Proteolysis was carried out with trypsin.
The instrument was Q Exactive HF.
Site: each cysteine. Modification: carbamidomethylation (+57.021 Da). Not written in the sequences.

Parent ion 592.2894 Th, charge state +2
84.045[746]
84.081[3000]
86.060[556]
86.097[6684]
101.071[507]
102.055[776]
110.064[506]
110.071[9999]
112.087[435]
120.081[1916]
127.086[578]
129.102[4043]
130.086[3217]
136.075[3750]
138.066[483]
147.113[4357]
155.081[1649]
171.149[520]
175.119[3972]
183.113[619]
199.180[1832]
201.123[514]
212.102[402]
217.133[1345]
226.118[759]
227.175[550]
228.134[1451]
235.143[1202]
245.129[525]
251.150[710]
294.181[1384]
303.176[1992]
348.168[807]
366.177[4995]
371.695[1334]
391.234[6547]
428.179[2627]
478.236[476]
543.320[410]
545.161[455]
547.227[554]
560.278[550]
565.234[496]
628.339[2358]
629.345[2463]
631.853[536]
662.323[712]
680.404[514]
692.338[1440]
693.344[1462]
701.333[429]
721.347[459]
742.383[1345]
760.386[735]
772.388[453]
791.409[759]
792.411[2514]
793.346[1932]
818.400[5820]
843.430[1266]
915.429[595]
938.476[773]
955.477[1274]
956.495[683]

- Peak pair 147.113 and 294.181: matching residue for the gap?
  Observed difference: 147.068. Matching residue: phenylalanine (F). Residue mass: 147.068.

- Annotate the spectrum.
  147.113 y1 +K | 294.181 y2 +F | 391.234 y3 +P | 721.347 y6 +NTD | 818.400 y7 +P | 478.236 y8²⁺ +H | 366.177 b3 +DLH | 793.346 b7 | 129.102 y1-H2O | 130.086 y1-NH3 | 348.168 b3-H2O | 201.123 a2 | 212.102 int PN | 217.133 int PF-CO | 245.129 int PF | 251.150 int LH | 428.179 int PNTD | 84.081 Imm-K-NH3 | 86.097 Imm-L/I | 110.071 Imm-H | 120.081 Imm-F

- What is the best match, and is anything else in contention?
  {"DLHPNTDPFK": "high"}

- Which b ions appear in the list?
  b3 and b7.

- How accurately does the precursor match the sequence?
  That is an error of -2.3 ppm, since the calculated m/z is 592.2907.